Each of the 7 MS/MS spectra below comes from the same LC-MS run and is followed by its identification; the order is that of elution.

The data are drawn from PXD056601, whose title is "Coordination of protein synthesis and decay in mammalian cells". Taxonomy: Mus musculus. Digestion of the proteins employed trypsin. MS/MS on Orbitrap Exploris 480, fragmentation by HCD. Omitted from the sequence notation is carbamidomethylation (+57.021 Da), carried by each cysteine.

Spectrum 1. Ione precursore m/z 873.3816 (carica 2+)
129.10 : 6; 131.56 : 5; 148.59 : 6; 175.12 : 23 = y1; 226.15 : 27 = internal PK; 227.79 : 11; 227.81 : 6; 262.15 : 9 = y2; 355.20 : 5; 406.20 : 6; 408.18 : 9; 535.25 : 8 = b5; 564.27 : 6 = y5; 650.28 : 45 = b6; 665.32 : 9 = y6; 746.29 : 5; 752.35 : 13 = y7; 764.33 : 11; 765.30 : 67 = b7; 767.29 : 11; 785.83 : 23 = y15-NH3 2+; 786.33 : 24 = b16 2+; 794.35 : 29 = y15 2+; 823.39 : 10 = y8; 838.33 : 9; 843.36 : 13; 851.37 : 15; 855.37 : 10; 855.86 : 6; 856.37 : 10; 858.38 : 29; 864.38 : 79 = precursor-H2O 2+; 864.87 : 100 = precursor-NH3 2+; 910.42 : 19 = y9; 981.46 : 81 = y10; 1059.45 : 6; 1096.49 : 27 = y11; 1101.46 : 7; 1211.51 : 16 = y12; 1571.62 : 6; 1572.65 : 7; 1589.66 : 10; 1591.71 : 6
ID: SAPKEDDASASTSQSSR with a sodium ion in place of a proton (+21.982 Da) (unlocalised)
Estimated confidence: fairly high

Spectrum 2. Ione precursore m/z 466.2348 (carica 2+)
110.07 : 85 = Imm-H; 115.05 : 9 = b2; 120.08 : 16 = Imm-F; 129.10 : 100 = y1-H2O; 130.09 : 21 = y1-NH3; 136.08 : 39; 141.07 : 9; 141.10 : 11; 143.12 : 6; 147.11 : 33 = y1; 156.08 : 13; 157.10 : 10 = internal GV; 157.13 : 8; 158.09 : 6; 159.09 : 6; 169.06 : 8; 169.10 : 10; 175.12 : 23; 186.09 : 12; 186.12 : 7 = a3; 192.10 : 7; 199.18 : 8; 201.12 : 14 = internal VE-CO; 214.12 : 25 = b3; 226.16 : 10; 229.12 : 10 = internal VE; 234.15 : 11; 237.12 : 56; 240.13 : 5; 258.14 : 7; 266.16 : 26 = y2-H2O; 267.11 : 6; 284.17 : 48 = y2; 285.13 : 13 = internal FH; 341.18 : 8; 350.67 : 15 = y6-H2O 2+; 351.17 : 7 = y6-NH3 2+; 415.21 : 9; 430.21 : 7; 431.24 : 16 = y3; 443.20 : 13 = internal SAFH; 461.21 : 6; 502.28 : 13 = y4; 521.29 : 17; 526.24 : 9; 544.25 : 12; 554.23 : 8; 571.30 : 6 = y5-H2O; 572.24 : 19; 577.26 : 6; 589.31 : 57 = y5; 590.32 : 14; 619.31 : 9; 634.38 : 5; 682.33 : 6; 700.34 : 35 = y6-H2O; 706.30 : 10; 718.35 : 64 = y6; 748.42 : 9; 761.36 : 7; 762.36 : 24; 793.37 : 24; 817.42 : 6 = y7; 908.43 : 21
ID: GGVESAFHK
Estimated confidence: high
Mass error: -0.9 ppm; Bond coverage: 7 of 8; Cleavage: one end was not made by the enzyme; Order not fixed by the main ion series: none

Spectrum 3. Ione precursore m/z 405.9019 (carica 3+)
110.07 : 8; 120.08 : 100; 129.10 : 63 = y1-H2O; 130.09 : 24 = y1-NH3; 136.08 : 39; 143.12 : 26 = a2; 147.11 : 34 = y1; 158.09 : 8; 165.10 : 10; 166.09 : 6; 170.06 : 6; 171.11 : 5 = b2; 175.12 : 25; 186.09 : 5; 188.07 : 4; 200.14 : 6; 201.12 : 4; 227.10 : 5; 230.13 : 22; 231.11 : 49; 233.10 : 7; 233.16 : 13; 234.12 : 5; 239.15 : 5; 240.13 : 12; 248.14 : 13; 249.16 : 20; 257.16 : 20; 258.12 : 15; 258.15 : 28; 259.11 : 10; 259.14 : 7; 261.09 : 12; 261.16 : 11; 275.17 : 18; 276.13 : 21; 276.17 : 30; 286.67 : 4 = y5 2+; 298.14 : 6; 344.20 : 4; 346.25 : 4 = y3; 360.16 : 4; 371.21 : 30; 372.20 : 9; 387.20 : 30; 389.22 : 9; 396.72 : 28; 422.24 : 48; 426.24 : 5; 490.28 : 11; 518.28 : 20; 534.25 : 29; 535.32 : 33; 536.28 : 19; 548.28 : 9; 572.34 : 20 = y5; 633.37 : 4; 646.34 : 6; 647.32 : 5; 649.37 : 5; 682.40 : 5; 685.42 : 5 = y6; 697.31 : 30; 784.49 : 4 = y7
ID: GLMEVLPEAKK selected as M+1
Estimated confidence: fairly high
Bond coverage: 6 of 10; Order not fixed by the main ion series: G1-L2, M3-E4, P7-E8, A9-K10

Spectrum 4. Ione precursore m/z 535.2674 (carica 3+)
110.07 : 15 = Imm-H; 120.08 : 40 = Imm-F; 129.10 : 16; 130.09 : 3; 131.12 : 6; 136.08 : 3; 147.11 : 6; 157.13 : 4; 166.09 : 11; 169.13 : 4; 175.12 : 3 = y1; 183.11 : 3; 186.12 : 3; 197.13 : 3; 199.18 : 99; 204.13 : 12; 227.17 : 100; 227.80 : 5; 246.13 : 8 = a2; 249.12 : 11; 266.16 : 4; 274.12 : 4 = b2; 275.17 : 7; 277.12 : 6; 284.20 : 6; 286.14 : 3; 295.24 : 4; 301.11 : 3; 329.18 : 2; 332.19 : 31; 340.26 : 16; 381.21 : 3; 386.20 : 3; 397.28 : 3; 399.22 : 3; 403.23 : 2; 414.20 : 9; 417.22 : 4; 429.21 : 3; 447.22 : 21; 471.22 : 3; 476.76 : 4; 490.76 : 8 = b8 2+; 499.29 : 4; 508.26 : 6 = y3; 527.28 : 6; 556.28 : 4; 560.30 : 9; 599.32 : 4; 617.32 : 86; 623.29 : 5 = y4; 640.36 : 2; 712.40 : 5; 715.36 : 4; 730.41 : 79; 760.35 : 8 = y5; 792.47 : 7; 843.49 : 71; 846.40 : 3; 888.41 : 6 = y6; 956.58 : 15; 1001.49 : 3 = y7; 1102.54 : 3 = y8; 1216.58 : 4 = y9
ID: ICLNTLQHDWFR selected as M+1
Estimated confidence: fairly high
Bond coverage: 9 of 11; Order not fixed by the main ion series: I1-C2, W10-F11

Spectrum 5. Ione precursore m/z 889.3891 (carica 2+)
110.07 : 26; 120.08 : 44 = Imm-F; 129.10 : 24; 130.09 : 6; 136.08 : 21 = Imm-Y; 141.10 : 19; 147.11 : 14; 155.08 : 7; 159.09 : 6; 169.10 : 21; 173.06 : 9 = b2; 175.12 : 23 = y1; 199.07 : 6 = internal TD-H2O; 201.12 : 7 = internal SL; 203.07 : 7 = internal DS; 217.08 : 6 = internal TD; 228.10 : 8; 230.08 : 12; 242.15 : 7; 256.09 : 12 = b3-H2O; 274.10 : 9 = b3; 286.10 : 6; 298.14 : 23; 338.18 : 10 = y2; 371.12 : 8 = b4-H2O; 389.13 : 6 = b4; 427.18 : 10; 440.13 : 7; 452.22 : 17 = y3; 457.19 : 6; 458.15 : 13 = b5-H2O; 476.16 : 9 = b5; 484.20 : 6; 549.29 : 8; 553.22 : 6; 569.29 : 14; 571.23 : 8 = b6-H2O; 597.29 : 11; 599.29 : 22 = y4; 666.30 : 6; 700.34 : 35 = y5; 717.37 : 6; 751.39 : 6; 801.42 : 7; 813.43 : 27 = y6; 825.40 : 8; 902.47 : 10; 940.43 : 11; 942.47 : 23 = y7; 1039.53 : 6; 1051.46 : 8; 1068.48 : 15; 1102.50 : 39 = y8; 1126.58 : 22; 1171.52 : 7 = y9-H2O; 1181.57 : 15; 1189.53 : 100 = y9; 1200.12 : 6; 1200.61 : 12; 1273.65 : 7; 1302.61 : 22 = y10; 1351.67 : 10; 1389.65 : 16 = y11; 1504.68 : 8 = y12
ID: DGTDSLSCELTFNYR
Estimated confidence: high
Mass error: +0.7 ppm; Bond coverage: 13 of 14; Cleavage: one end was not made by the enzyme; Order not fixed by the main ion series: D1-G2

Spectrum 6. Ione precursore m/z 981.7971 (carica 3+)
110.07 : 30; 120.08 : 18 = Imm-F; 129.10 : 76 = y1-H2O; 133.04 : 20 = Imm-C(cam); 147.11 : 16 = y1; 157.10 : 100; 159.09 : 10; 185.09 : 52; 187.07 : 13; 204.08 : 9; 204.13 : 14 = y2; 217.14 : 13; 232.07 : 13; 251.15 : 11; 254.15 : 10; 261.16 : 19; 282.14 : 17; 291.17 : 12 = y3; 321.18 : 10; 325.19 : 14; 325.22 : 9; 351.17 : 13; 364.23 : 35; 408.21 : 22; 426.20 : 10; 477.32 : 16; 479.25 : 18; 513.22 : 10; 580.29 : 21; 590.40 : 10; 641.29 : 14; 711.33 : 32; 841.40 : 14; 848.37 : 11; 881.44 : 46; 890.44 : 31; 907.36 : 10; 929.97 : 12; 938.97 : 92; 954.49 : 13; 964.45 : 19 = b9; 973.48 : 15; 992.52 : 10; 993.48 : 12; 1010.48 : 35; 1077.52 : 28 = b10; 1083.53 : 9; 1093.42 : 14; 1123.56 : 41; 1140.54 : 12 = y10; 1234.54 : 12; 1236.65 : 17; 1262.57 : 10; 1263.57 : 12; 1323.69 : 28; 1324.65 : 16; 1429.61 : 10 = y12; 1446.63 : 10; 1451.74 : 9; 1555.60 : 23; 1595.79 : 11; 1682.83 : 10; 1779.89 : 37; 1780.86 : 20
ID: KLMSSNSTDLPLNIECFMNDKDVSGK
Estimated confidence: fairly high
Mass error: -4.4 ppm; Bond coverage: 7 of 25; Order not fixed by the main ion series: K1-D9, P11-I14, E15-C16, F17-V23

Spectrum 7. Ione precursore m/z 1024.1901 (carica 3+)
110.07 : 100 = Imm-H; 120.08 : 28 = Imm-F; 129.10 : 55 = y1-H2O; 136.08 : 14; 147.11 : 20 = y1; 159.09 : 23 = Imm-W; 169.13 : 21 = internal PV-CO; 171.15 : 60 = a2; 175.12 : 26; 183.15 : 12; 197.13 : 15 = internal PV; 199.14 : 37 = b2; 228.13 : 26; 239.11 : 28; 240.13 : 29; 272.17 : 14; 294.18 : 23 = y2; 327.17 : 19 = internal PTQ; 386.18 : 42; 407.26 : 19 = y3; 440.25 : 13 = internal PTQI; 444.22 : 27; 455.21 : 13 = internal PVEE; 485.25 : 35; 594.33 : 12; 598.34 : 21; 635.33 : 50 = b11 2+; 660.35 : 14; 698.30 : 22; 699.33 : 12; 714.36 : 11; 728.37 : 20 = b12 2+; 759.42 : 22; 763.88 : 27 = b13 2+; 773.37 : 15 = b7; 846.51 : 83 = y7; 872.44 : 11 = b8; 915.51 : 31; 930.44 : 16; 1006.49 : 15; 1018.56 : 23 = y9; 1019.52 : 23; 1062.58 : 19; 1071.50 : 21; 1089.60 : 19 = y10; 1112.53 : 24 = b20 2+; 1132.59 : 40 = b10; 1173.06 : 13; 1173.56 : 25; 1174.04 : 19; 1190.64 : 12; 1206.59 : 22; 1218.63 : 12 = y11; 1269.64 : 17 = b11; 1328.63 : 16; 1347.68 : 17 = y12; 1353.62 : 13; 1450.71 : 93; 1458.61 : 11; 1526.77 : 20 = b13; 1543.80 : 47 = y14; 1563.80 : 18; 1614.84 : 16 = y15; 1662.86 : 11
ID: VVEKDSDVFLHWAPVEEAGDPTQILFK selected as M+1
Estimated confidence: high
Bond coverage: 15 of 26; Order not fixed by the main ion series: E3-D7, F9-L10, P14-V15, G19-D20, P21-I24